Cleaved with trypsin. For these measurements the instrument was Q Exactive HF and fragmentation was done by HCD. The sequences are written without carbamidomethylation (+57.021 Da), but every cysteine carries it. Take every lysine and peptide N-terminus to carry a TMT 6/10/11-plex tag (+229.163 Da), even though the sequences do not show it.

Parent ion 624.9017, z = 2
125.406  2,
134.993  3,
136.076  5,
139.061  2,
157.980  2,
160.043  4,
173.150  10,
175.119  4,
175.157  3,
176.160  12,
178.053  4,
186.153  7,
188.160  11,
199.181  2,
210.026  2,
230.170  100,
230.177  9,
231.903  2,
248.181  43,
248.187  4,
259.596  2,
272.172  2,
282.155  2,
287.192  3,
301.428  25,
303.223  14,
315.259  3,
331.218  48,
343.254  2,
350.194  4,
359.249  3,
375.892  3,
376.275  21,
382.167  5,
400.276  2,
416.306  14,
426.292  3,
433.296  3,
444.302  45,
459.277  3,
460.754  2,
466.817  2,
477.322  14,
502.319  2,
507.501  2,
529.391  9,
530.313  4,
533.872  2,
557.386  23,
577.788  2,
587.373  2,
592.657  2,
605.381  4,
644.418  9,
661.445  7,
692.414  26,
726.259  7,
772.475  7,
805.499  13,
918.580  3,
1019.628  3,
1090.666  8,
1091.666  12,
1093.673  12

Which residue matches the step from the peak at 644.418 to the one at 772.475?
With a residue mass of 128.059, glutamine (Q) matches the gap of 128.057.

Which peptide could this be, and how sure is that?
TLISQTK, firm, 99%

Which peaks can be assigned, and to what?
* 230.170 = intact tag
* 303.223 = a1
* 331.218 = b1
* 359.249 = y1-NH3
* 376.275 = y1
* 416.306 = a2
* 426.292 = b2-H2O
* 444.302 = b2
* 477.322 = y2
* 529.391 = a3
* 557.386 = b3
* 587.373 = y3-H2O
* 605.381 = y3
* 644.418 = b4
* 692.414 = y4
* 772.475 = b5
* 805.499 = y5
* 918.580 = y6

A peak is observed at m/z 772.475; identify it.
For m/z 772.475, the assignment is b5: the first 5 residues (TLISQ), charge 1+.

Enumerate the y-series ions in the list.
y1, y2, y3, y4, y5 and y6.

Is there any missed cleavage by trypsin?
The peptide contains none.